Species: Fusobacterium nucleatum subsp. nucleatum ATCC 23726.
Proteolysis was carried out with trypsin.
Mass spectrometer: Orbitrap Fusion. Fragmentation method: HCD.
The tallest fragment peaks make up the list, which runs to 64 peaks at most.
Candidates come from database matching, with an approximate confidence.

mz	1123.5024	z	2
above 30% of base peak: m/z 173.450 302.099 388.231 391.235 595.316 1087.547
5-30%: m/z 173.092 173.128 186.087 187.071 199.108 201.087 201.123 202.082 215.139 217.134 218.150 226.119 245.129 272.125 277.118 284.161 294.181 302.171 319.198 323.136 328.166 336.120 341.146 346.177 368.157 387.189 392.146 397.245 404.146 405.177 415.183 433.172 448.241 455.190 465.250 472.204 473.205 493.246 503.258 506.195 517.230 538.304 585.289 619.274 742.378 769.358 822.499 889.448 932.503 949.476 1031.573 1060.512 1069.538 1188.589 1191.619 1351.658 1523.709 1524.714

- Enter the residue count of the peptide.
  20 amino acid residues.

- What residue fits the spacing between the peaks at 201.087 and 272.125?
  Observed difference: 71.038. Matching residue: alanine (A). Residue mass: 71.037.

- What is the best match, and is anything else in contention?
  EAANSSYGDYTPTFFFETAK
Match confidence: confident

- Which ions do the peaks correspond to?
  {"y9": 1087.55, "y6": 742.38, "y10": 1188.59, "y13 isotope": 1524.71, "y3": 319.20, "b4-H2O": 368.16, "b5-H2O": 455.19, "y13": 1523.71, "y4": 448.24, "b2": 201.09, "y7": 889.45, "y2-NH3": 201.12, "y2": 218.15, "int PTFF": 493.25, "y11": 1351.66, "a2": 173.09, "int PTF": 346.18, "int PTFFFE": 769.36, "y3-NH3": 302.17, "int YGD": 336.12, "int PTF-H2O": 328.17, "b5": 473.21, "b3": 272.13, "y9-H2O": 1069.54}